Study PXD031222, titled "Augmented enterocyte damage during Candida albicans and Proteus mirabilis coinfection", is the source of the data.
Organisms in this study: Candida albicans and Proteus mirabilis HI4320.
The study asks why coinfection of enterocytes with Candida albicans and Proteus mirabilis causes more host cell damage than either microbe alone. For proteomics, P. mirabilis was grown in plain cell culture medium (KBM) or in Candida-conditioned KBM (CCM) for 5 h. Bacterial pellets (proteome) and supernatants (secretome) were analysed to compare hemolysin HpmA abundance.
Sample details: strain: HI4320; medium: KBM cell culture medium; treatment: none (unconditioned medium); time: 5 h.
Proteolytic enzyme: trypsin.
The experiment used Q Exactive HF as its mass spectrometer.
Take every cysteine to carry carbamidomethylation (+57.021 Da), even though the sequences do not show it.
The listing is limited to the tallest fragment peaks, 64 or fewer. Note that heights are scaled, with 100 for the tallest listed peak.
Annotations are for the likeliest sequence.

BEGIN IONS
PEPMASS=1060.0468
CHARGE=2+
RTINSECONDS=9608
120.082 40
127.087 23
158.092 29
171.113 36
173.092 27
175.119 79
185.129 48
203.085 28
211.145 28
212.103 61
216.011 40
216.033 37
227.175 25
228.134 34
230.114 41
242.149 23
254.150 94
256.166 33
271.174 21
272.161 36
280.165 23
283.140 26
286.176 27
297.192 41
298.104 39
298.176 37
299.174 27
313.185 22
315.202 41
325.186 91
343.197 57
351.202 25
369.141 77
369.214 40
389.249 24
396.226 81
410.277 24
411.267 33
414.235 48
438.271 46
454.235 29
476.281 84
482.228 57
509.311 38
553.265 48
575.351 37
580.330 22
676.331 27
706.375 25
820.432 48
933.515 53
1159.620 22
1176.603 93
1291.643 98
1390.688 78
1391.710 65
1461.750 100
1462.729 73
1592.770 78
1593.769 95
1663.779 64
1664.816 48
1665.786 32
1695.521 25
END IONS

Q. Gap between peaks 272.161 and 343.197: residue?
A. The match is alanine (A): gap 71.036, residue mass 71.037.

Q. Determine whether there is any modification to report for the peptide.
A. No.

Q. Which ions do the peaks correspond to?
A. y1 +R (175.119); y3 +LT (389.249); y4 +S (476.281); y5 +V (575.351); y7 +NM (820.432); y8 +I (933.515); y10 +NE (1176.603); y11 +D (1291.643); y12 +V (1390.688); y13 +A (1461.750); y14 +M (1592.770); b2 +LG (171.113); b3 +T (272.161); b4 +A (343.197); y1-NH3 (158.092); b3-H2O (254.150); b4-H2O (325.186); b5-H2O (438.271); b6-H2O (509.311); a4 (315.202); internal-TA (173.092); internal-AL (185.129); internal-AM (203.085); internal-GTA-H2O (212.103); internal-IN (228.134); internal-GTA (230.114); internal-ALA (256.166); internal-TAL (286.176); y14 13C (1593.769)

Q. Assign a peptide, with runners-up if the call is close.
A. {"LGTALAMAVDNEINMVSLTR": "98%"}

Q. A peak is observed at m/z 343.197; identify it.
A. You are looking at b4 at m/z 343.197, which corresponds to the first 4 residues (LGTA), charge 1+.

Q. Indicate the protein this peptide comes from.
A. NADH-quinone oxidoreductase subunit F (nuoF, B4EZC6, Proteus mirabilis), residues 329 to 348.